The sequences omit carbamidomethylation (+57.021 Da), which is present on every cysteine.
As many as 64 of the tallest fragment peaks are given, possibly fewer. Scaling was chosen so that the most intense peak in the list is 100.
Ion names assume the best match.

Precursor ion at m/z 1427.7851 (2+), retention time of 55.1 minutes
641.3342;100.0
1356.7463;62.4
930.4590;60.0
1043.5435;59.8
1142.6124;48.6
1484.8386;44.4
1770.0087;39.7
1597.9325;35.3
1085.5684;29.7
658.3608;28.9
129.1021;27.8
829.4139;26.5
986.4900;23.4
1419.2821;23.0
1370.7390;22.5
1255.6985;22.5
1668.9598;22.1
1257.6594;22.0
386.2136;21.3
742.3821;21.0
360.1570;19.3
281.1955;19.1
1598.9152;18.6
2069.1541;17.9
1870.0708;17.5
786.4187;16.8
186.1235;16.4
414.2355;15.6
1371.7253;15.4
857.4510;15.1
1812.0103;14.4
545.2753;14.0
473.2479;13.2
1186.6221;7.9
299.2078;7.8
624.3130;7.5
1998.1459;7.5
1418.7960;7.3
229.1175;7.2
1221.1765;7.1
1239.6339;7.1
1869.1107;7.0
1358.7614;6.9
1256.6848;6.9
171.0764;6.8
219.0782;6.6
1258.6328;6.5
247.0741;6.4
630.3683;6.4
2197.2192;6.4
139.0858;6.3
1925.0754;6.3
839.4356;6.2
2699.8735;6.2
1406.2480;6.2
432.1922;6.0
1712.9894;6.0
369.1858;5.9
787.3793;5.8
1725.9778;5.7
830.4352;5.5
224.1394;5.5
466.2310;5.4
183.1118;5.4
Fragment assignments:
ion	m/z
y3	386.2136
y4	473.2479
y6	641.3342
y7	742.3821
y8	829.4139
y9	930.4590
y10	1043.5435
y11	1142.6124
y12	1255.6985
y13	1356.7463
y14	1484.8386
y15	1597.9325
y16	1668.9598
y17	1770.0087
y19	1998.1459
y20	2069.1541
y21	2197.2192
y23++	1221.1765
b2	186.1235
b3	299.2078
b4	414.2355
b5	545.2753
b6	658.3608
b7	786.4187
b8	857.4510
b9	986.4900
b10	1085.5684
b11	1186.6221
b12	1257.6594
b13	1370.7390
b17	1812.0103
y3-NH3	369.1858
y6-NH3	624.3130
b3-H2O	281.1955
b8-H2O	839.4356
b12-H2O	1239.6339
a6	630.3683
parent-H2O++	1418.7960
parent-NH3++	1419.2821
int. DM-CO	219.0782
int. ID	229.1175
int. DM	247.0741
int. IDM	360.1570
Sequence: GKIDMLQAEVTALKTLVITSTPASPNR
How sure: confident
PTMs: none | Chemical formula: C124H216N34O40S | Precursor error: -2.7 ppm | Explained intensity: 84% | Species: Homo sapiens | Measured neutral mass: 2853.556 Da | Order not shown by the fragments: G1-K2, P22-A23, P25-R27

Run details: This one is from Homo sapiens. The protein sample was treated with trypsin for digestion. Fragmentation type: HCD.